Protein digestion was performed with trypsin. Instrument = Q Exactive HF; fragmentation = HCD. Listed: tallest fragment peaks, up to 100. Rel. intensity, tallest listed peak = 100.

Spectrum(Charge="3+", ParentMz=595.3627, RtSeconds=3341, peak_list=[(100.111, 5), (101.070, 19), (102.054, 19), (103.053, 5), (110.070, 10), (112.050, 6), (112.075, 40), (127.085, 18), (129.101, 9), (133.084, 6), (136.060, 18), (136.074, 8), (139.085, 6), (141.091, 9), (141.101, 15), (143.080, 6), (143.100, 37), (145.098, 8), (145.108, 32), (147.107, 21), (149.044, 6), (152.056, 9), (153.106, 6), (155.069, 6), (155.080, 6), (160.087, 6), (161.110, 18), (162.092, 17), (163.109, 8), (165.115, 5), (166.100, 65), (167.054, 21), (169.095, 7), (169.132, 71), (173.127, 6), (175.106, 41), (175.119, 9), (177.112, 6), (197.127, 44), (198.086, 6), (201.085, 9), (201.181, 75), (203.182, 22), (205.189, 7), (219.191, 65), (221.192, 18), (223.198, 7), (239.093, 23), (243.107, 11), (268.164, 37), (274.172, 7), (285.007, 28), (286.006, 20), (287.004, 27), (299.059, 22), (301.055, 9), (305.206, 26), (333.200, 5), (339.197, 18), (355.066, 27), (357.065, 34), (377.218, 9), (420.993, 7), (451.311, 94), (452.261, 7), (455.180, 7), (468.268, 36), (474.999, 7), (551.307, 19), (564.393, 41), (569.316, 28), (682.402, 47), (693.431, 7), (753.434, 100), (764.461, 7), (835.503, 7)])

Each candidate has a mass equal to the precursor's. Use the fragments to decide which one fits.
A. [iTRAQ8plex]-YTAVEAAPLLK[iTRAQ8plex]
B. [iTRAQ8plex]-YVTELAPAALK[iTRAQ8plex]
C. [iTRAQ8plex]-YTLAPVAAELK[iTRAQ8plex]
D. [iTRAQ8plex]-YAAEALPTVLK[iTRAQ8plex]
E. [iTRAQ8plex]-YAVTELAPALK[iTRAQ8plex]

C = [iTRAQ8plex]-YTLAPVAAELK[iTRAQ8plex]. Totals of matched b and y ions: 4 for A, 3 for B, 7 for C, 3 for D and 3 for E.

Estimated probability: 0.99
Annotated peaks: 102.05 is immonium E; 136.07 is immonium Y; 268.16 is int APV; 305.21 is whole tag; 339.20 is int APVA; 451.31 is y1; 468.27 is b1; 551.31 is b2-H2O; 564.39 is y2; 569.32 is b2; 682.40 is b3; 693.43 is y3; 753.43 is b4; 835.50 is y5